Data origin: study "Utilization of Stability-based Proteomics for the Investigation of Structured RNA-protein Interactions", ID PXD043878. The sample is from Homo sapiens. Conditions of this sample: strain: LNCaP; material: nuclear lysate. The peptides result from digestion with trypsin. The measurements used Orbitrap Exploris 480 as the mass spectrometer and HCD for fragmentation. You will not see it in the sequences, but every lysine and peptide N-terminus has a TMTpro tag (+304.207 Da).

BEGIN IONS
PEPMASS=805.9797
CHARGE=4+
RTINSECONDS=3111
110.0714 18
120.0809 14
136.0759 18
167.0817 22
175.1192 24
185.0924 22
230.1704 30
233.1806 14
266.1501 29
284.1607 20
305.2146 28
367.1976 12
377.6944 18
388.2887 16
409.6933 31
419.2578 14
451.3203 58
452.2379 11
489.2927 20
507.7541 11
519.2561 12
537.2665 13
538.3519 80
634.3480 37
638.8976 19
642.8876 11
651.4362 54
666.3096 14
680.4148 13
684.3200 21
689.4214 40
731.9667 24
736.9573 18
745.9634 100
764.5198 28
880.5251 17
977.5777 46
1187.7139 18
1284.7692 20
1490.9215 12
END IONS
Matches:
#1 NSQPIKTLPPATSTEPSVILSK - 90%
Modifications: only the fixed ones
Mass error: -0.1 ppm
Intensity explained: 59%
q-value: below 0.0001
Protein match: Protein LYRIC (MTDH, Q86UE4)
Residues: 505-526
Species: Homo sapiens
Fragment matches: int. PS-18 at 167.08, int. PS at 185.09, int. PPA at 266.15, int. PSV at 284.16, cleaved tag at 305.21, int. PPAT at 367.20, b1 at 419.26, y1 at 451.32, y2 at 538.35, b3 at 634.35, b6^2 at 638.90, y3 at 651.44, b7-18^2 at 680.41, b7^2 at 689.42, b8-18^2 at 736.96, b8^2 at 745.96, y4 at 764.52, b8 at 1490.92